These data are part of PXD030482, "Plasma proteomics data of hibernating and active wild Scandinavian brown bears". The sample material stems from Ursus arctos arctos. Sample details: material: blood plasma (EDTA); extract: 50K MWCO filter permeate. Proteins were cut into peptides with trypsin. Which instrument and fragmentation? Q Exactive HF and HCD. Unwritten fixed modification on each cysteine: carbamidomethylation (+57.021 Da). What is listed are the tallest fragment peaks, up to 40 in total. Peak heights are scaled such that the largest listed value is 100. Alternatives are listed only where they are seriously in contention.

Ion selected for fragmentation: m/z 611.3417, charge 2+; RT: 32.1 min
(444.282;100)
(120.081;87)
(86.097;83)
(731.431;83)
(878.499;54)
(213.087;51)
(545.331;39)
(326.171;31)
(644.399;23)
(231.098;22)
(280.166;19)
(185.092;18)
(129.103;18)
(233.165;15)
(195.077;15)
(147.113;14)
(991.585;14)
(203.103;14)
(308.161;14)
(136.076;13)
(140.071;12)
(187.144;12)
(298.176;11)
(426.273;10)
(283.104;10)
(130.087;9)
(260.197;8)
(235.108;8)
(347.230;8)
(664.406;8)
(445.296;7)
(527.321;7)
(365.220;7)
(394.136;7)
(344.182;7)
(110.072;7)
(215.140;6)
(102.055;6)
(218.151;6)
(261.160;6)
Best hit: ETLFSVTPSLK (confidence 99%)
Modified residues: none
Molecular formula: C56H92N12O18
Matched intensity: 88%
Cleavages seen: 9 of 10
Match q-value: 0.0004
Observed mass: 1220.669 Da
Peak assignments: y4 (444.282); imm(F) (120.081); imm(L/I) (86.097); y7 (731.431); y8 (878.499); b2-H2O (213.087); y5 (545.331); b3-H2O (326.171); y6 (644.399); b2 (231.098); int. VTP-H2O (280.166); int. PS (185.092); y1-H2O (129.103); int. LF-CO (233.165); y1 (147.113); y9 (991.585); a2 (203.103); int. TL-CO (187.144); int. VTP (298.176); y4-H2O (426.273); y1-NH3 (130.087); y2 (260.197); int. FS (235.108); y3 (347.230); y5-H2O (527.321); b3 (344.182); int. TL (215.140); a1 (102.055); int. LF (261.160)